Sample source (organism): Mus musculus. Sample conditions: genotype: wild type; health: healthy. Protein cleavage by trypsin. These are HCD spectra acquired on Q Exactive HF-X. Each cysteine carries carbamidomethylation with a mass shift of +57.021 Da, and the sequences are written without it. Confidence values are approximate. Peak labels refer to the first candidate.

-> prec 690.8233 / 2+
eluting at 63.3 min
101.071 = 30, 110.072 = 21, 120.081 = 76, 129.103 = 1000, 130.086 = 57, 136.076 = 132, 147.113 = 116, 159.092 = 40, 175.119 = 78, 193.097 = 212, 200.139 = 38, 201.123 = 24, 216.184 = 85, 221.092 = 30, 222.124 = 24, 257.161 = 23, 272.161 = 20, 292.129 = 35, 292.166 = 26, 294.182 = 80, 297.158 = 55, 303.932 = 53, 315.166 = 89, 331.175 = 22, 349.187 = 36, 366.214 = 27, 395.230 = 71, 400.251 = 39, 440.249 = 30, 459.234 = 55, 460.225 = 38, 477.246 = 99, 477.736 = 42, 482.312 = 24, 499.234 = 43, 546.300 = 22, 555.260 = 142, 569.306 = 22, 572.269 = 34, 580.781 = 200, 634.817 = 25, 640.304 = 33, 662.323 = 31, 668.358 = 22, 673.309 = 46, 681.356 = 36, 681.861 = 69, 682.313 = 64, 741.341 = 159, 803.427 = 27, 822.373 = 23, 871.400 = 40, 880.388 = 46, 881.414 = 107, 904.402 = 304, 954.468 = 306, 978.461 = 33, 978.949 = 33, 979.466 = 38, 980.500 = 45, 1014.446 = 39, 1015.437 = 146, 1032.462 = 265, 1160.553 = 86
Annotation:
| m/z | ion |
|---|---|
| 101.071 | immonium Q |
| 120.081 | immonium F |
| 129.103 | y1-H2O |
| 130.086 | y1-NH3 |
| 136.076 | immonium Y |
| 147.113 | y1 |
| 159.092 | immonium W |
| 193.097 | a2 |
| 221.092 | b2 |
| 257.161 | internal KQ |
| 292.129 | internal QY |
| 292.166 | internal YK |
| 294.182 | y2 |
| 331.175 | b3-H2O |
| 349.187 | b3 |
| 395.230 | y3 |
| 459.234 | b4-H2O |
| 477.246 | b4 |
| 555.260 | y4 |
| 572.269 | y8-NH3++ |
| 580.781 | y8++ |
| 640.304 | b5 |
| 682.313 | p-NH3++ |
| 741.341 | y5 |
| 904.402 | y6 |
| 1014.446 | y7-H2O |
| 1015.437 | y7-NH3 |
| 1032.462 | y7 |
| 1160.553 | y8 |
Top candidate: GYKQYWCTFK (0.99)
Mods: only the fixed ones
Error: -0.9 ppm
Intensity explained: 68%
Backbone bonds with an ion: 8 of 9
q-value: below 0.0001
Protein match: Fermitin family homolog 2 (Fermt2, Q8CIB5)
Organism: Mus musculus
Neutral mass: 1379.632 Da
Order taken from the database: G1-Y2